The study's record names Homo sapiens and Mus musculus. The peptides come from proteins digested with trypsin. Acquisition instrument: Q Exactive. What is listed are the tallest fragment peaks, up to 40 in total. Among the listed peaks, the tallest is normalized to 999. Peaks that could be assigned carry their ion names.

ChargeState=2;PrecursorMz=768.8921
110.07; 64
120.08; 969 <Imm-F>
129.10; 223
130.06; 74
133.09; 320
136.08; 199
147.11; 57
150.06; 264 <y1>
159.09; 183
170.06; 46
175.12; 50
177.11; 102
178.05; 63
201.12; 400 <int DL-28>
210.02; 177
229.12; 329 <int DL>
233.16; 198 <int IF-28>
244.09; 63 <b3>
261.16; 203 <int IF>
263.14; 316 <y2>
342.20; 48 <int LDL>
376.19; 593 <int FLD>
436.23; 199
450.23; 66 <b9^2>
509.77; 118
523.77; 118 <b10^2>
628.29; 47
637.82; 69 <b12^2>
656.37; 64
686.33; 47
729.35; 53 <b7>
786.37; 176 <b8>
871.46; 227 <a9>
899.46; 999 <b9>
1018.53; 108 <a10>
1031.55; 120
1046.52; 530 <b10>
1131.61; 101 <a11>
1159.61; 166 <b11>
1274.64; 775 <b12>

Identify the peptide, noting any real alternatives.
AGDLRDTGIFLDLM (confident)